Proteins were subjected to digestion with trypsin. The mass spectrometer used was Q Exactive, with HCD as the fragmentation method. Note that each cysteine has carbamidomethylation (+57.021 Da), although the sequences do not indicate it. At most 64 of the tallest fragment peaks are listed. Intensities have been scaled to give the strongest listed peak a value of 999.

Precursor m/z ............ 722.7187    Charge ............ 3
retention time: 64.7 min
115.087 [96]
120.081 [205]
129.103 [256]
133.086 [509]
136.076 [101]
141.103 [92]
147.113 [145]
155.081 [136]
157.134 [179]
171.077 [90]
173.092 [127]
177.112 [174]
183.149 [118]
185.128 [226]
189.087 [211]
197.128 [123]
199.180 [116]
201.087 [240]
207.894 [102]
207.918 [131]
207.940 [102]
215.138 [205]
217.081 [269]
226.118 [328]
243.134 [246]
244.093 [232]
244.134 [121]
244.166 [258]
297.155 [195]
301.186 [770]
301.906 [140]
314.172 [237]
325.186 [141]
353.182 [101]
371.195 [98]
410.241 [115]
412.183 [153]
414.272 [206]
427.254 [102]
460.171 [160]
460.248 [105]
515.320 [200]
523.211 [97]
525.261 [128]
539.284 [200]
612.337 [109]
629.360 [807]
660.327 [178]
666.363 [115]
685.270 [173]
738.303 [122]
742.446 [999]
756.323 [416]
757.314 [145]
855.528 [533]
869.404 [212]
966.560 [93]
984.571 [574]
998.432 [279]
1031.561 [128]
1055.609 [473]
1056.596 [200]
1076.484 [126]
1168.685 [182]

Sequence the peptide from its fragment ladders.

The precursor, m/z 722.7187 with charge state 3+, has neutral mass 2165.134 Da.

With water plus a proton (19.018) as the starting point, the y ladder from the C-terminus reads:
y1 147.113: +128.095 = K
y2 244.166: +97.053 = P
y3 301.186: +57.020 = G
y4 414.272: +113.086 = L/I
y5 515.320: +101.048 = T
y6 629.360: +114.040 = N
y7 742.446: +113.086 = L/I
y8 855.528: +113.082 = L/I
y9 984.571: +129.043 = E
y10 1055.609: +71.038 = A
y11 1168.685: +113.076 = L/I
Whole peptide (MH+) minus the last y ion: 997.46 = residues not identified by this step

b series, N-terminal end first, starting from the mass of a proton (1.007):
b2 217.081: +216.074 = tentatively D + T, or E + S, order unknown
b4 460.171: +243.090 = tentatively D + Q, or E + N, or G + W, order unknown
b6 685.270: +225.099 = tentatively P + Q, order unknown
b7 756.323: +71.053 = A
b8 869.404: +113.081 = L/I
b9 998.432: +129.028 = E

That gives [gap 216.074][gap 243.090][gap 225.099]ALELAELLNTLGPK; these steps do not settle the rest. Mass does not tell L from I, so L stands for either.

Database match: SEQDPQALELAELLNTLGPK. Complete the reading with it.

SE accounts for the 216.074 gap (calc. 216.075).
QD accounts for the 243.090 gap (calc. 243.086).
PQ accounts for the 225.099 gap (calc. 225.111).
Whole peptide: calculated 2165.122 Da, measured 2165.134.

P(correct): 99%
Peaks accounted for: 129.103 (y1-H2O), 147.113 (y1), 155.081 (int GP), 157.134 (int AL-CO), 173.092 (int AE-CO), 185.128 (int AL), 189.087 (a2), 197.128 (int TL-H2O), 201.087 (int AE), 215.138 (int TL), 217.081 (b2), 226.118 (int PQ), 243.134 (int LE), 244.093 (int QD), 244.166 (y2), 297.155 (int PQA), 301.186 (y3), 314.172 (int ALE), 410.241 (int PQAL), 412.183 (int DPQA), 414.272 (y4), 427.254 (int ALEL), 460.171 (b4), 515.320 (y5), 539.284 (int PQALE), 612.337 (y6-NH3), 629.360 (y6), 685.270 (b6), 738.303 (b7-H2O), 742.446 (y7), 756.323 (b7), 855.528 (y8), 869.404 (b8), 966.560 (y9-H2O), 984.571 (y9), 998.432 (b9), 1055.609 (y10), 1168.685 (y11)